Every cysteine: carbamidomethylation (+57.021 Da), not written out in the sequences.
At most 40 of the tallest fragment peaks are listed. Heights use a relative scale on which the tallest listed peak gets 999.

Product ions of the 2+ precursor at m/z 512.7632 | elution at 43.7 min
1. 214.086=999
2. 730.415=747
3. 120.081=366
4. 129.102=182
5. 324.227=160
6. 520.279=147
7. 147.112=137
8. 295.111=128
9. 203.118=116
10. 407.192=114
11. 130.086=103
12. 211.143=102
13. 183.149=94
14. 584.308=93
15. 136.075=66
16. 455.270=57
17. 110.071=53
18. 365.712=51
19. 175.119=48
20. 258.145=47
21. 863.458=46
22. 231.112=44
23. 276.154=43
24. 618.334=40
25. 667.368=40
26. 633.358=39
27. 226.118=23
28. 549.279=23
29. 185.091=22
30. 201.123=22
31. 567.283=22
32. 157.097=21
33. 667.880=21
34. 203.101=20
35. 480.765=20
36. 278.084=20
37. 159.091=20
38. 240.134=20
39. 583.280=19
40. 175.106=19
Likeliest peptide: FM[+15.9949]PILMEK (prob. 99%)
Monoisotopic mass: 1023.5133 Da; Species: Homo sapiens; Measured neutral mass: 1023.512 Da; Order not fixed by the main ion series: F1-M2
Assignments:
- F immonium, 120.081
- y1-H2O, 129.102
- y1-NH3, 130.086
- y1, 147.112
- internal PI-CO, 183.149
- internal PI, 211.143
- b2-CH4SO, 231.112
- y2-H2O, 258.145
- y2, 276.154
- b2, 295.111
- internal PIL, 324.227
- y6^2, 365.712
- y3, 407.192
- internal PILM, 455.270
- prec-CH4SO^2, 480.765
- y4, 520.279
- internal PILME, 584.308
- b5, 618.334
- y5, 633.358
- y6, 730.415

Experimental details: Organism of origin: Homo sapiens. Tandem mass spectra were obtained by HCD.